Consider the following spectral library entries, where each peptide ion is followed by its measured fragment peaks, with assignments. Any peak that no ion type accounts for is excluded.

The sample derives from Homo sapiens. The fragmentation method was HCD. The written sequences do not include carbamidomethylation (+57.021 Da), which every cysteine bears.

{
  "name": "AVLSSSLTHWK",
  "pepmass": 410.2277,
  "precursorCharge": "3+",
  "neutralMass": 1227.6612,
  "peaks": [[110.072,18,"imm(H)"],[129.102,12,"y1-H2O"],[130.086,10,"y1-NH3"],[143.118,100,"a2"],[147.076,9,"int. SS-CO"],[147.113,13,"y1"],[157.063,4,"int. SS-H2O"],[159.092,4,"imm(W)"],[171.113,21,"b2"],[173.128,22,"int. LS-CO"],[175.071,6,"int. SS"],[183.113,5,"int. LS-H2O"],[201.123,16,"int. LS"],[215.139,4,"int. LT"],[239.114,5,"int. TH"],[324.144,6,"int. HW"],[333.192,15,"y2"],[386.210,3,"y6^2"],[420.721,4,"y7-H2O^2"],[429.725,4,"y7^2"],[439.230,4,"int. SLTH"],[470.252,12,"y3"],[473.244,2,"y8^2"],[571.297,15,"y4"],[684.382,7,"y5"],[771.412,13,"y6"],[858.448,15,"y7"],[945.479,15,"y8"]]
}
Est. probability: 99%

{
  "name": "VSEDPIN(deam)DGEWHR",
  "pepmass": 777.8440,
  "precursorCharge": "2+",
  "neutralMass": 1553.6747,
  "peaks": [[110.072,9,"imm(H)"],[159.112,24,"a2"],[169.097,16,"b2-H2O"],[175.119,33,"y1"],[183.149,45,"int. PI-CO"],[185.092,6,"int. DP-CO"],[187.107,28,"b2"],[199.071,8,"int. SE-H2O"],[211.143,18,"int. PI"],[213.086,9,"int. DP"],[217.081,13,"int. SE"],[245.076,10,"int. ED"],[298.139,17,"b3-H2O"],[312.181,12,"y2"],[326.170,14,"int. DPI"],[332.108,41,"int. SED"],[431.176,20,"b4"],[441.198,8,"int. DPIN(deam)"],[498.257,16,"y3"],[528.224,8,"b5"],[562.758,53,"y9^2"],[620.273,9,"y10^2"],[641.309,6,"b6"],[684.318,44,"y5"],[799.346,36,"y6"],[896.364,6,"y7-H2O"],[914.373,100,"y7"],[1027.457,19,"y8"],[1124.510,58,"y9"],[1239.543,9,"y10"]]
}
Est. probability: 99%

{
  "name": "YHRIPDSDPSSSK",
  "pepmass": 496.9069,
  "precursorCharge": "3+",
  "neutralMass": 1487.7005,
  "peaks": [[129.102,100,"y1-H2O"],[130.087,35,"y1-NH3"],[136.076,58,"imm(Y)"],[147.113,45,"y1"],[185.092,10,"int. PS"],[229.119,11,"b3^2"],[234.146,20,"y2"],[253.135,14,"y5^2"],[273.136,18,"a2"],[301.130,45,"b2"],[321.178,11,"y3"],[391.702,23,"b6^2"],[442.555,14,"y12^3"],[442.889,16,"y12^3 iso1"],[457.231,19,"b3"],[487.249,10,"y5-H2O"],[491.235,14,"precursor-NH3^3"],[492.732,47,"b8^2"],[505.262,67,"y5"],[570.315,11,"b4"],[594.797,27,"y11^2"],[663.327,29,"y12^2"],[707.323,12,"y7"],[984.451,15,"b8"]]
}
Est. probability: 99%

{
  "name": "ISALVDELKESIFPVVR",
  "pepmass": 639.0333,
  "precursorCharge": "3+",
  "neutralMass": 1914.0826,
  "peaks": [[120.081,26,"imm(F)"],[173.128,31,"a2"],[175.119,14,"y1"],[183.112,39,"b2-H2O"],[185.130,7,"int. AL"],[197.128,8,"int. PV"],[201.123,30,"b2"],[215.102,10,"int. VD"],[235.657,6,"y4^2"],[245.076,10,"int. DE"],[254.149,46,"b3-H2O"],[272.160,40,"b3"],[371.228,9,"int. ELK"],[453.284,10,"y4-NH3"],[457.228,10,"int. LVDE"],[470.308,100,"y4"],[617.377,82,"y5"],[730.456,28,"y6"],[817.494,50,"y7"],[822.473,13,"y14^2"],[857.988,33,"y15^2"],[901.508,32,"y16^2"],[946.530,72,"y8"],[1074.629,34,"y9"],[1075.635,34,"y9 iso1"],[1187.711,11,"y10"]]
}
Est. probability: 99%